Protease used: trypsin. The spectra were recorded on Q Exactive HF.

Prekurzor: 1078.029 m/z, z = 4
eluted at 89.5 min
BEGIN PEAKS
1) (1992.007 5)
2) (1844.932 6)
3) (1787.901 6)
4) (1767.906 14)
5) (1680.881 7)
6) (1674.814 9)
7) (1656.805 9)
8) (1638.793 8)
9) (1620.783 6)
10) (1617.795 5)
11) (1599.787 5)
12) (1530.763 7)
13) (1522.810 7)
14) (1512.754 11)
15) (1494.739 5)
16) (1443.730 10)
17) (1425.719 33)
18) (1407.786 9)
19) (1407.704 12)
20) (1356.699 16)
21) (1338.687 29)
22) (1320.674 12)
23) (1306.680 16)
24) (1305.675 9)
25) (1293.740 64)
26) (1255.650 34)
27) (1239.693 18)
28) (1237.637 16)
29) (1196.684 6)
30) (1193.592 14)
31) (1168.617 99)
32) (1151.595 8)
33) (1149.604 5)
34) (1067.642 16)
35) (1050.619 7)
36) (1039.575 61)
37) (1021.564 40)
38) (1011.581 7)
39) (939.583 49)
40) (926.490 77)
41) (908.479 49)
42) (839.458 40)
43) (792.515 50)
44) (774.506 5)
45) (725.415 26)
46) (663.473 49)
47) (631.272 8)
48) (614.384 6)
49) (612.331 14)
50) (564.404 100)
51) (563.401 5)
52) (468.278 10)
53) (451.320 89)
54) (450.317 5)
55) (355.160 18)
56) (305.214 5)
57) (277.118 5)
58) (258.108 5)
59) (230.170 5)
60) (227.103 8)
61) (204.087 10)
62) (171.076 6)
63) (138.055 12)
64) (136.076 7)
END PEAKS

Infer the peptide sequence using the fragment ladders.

Precursor m/z = 1078.029, charge = 4+, neutral mass = 4308.087 Da.

Series: y; read from: C-terminus; start: water plus a proton (19.018):
y1 451.320: +432.302 = K(+304.21)
y2 564.404: +113.084 = L/I
y3 663.473: +99.069 = V
y4 792.515: +129.042 = E
y5 939.583: +147.068 = F
y6 1067.642: +128.059 = Q
y7 1196.684: +129.042 = E
y8 1293.740: +97.056 = P
y9 1407.786: +114.046 = N
y10 1522.810: +115.024 = D
y12 1680.881: +158.071 = perhaps A + S, or G + T (order unknown)
y13 1767.906: +87.025 = S
From the final y ion to the whole peptide (MH+): 2541.19 = a gap, left open

Start at 1.007 (a proton) and follow the b series from the N-terminus:
b1 468.278: +467.271 = Y with the terminal +304.21
b3 612.331: +144.053 = perhaps G + S (order unknown)
b4 725.415: +113.084 = L/I
b5 839.458: +114.043 = N
b6 926.490: +87.032 = S
b7 1039.575: +113.085 = L/I
b8 1168.617: +129.042 = E
b9 1255.650: +87.033 = S
b10 1356.699: +101.049 = T
b11 1443.730: +87.031 = S
b12 1530.763: +87.033 = S
b13 1617.795: +87.032 = S
b14 1674.814: +57.019 = G
b15 1787.901: +113.087 = L/I
b16 1844.932: +57.031 = G

Given the precursor mass, the b ion at 1844.932 and the y ion at 1767.906 break bonds that are 697.26 apart: a gap, left open

Sequence with mass gaps: [+304.2071]-Y(144.053 Da)LNSLESTSSSGLG(697.26 Da)S(158.071 Da)DNPEQFEVLK[+304.2071]. Read L as L or I.

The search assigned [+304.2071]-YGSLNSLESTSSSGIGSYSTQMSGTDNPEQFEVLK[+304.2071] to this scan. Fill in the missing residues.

Gap 144.053 -> GS (144.053)
Gap 697.26 -> SYSTQM (697.274)
Gap 158.071 -> GT (158.069)
Its calculated mass is 4308.088 Da, and the precursor gives 4308.087.

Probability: 0.99
Fragment assignments: 564.404 -> y2 | 1168.617 -> b8 | 451.320 -> y1 | 926.490 -> b6 | 1293.740 -> y8 | 1039.575 -> b7 | 792.515 -> y4 | 663.473 -> y3 | 908.479 -> b6-H2O | 939.583 -> y5 | 839.458 -> b5 | 1021.564 -> b7-H2O | 1255.650 -> b9 | 1425.719 -> b11-H2O | 1338.687 -> b10-H2O | 725.415 -> b4 | 355.160 -> internal-PEQ | 1356.699 -> b10 | 1067.642 -> y6 | 1237.637 -> b9-H2O | 612.331 -> b3 | 1767.906 -> y13 | 1512.754 -> b12-H2O | 468.278 -> b1 | 1443.730 -> b11 | 1407.786 -> y9 | 1674.814 -> b14 | 1656.805 -> b14-H2O | 631.272 -> internal-PEQFE | 1151.595 -> b8-NH3 | 227.103 -> internal-PE | 1680.881 -> y12 | 1050.619 -> y6-NH3 | 136.076 -> Y immonium | 1011.581 -> a7 | 1522.810 -> y10 | 1530.763 -> b12 | 1844.932 -> b16 | 1196.684 -> y7 | 1787.901 -> b15 | 305.214 -> tag ion | 1599.787 -> b13-H2O | 774.506 -> y4-H2O | 277.118 -> internal-FE | 1617.795 -> b13 | 258.108 -> internal-EQ